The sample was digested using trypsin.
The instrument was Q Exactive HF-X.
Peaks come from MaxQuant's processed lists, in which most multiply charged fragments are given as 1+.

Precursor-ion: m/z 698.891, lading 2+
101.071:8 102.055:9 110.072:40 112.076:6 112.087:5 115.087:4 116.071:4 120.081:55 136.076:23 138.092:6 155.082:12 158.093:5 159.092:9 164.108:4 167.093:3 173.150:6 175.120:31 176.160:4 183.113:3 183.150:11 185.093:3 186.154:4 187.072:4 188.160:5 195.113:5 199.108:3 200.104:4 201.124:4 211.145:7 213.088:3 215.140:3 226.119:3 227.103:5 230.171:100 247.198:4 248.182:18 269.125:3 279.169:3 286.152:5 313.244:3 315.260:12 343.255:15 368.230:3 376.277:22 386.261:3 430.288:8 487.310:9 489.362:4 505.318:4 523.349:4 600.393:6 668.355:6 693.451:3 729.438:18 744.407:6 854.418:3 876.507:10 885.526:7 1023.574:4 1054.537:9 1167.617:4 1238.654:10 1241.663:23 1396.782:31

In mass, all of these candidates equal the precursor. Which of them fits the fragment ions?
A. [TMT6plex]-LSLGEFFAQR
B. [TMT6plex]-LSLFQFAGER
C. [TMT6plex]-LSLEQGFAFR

Selected: A, [TMT6plex]-LSLGEFFAQR. Matches among the b and y ions: 10 for A, 5 for B and 5 for C.

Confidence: almost certain, 99%
Fragment ions: imm(Q) = 101.071 | imm(E) = 102.055 | imm(R-NH3) = 112.087 | imm(F) = 120.081 | y1-NH3 = 158.093 | y1 = 175.120 | whole tag = 230.171 | y2-NH3 = 286.152 | a1 = 315.260 | b1 = 343.255 | b2 = 430.288 | b4 = 600.393 | y5 = 668.355 | b5 = 729.438 | y7 = 854.418 | b6 = 876.507 | b7 = 1023.574 | y9 = 1054.537 | precursor = 1396.782